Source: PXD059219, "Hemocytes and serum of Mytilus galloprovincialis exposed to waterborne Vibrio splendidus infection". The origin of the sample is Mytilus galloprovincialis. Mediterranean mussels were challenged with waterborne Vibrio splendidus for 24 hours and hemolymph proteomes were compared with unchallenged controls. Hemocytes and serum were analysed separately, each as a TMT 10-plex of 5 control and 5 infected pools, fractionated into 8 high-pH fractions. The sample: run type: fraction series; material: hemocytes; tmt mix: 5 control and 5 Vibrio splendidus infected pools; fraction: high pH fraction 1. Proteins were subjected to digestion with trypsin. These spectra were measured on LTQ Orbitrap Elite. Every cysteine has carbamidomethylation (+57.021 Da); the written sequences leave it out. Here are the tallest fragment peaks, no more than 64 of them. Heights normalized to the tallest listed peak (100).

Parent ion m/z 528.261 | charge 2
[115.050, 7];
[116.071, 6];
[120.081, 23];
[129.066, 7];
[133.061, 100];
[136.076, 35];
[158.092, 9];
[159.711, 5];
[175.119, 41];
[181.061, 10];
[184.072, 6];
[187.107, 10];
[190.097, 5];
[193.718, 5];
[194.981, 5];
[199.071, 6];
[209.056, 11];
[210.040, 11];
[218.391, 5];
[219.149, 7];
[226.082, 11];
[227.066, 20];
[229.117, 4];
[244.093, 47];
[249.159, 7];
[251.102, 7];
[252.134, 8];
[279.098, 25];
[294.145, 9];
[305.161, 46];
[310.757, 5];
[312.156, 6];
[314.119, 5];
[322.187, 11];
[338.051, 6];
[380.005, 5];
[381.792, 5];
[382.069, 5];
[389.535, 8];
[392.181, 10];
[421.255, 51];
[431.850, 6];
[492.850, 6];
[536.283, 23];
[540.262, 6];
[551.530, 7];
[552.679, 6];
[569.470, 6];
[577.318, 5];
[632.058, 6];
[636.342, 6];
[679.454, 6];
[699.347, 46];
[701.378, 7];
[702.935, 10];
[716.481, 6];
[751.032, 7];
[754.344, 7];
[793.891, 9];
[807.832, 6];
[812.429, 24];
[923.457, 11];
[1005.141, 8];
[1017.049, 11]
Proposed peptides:
  DQIYDVFR - 99%
PTMs: none; Formula: C48H70N12O15; Intensity explained: 52%; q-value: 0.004; Organism: Mytilus galloprovincialis; Precursor neutral mass: 1054.507 Da
Fragment annotation: y3 421.255, b2 244.093, y2-NH3 305.161, y5 699.347, y1 175.119, immonium Y 136.076, internal YD 279.098, y6 812.429, immonium F 120.081, y4 536.283, b2-NH3 227.066, b2-H2O 226.082, y2 322.187, y7-NH3 923.457, internal IYD 392.181, y1-NH3 158.092, internal YD-CO 251.102